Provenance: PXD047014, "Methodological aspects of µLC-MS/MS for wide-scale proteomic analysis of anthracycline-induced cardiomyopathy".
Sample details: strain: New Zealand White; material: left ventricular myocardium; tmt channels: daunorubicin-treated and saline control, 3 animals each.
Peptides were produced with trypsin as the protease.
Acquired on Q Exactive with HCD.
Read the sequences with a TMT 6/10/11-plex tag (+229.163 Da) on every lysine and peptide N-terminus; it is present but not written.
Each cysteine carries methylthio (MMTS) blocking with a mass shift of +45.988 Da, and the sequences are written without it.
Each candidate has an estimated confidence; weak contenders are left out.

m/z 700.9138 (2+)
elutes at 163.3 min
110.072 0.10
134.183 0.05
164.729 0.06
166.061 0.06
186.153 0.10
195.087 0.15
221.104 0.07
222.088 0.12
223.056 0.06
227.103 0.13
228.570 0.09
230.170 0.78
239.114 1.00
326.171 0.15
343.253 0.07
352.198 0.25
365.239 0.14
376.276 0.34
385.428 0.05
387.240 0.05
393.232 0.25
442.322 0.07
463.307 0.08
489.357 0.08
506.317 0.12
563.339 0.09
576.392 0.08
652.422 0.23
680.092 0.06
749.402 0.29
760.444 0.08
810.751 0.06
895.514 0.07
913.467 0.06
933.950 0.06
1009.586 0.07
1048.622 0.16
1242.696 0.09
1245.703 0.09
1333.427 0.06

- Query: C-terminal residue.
  K, lysine.

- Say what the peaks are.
  230.170 (cleaved tag), 365.239 (a1), 376.276 (y1), 393.232 (b1), 489.357 (y2), 506.317 (b2), 563.339 (b3), 652.422 (y3), 749.402 (b5), 895.514 (y6)

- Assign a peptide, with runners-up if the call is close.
  1) YLGADYIK	confident, 99%

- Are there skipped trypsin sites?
  None.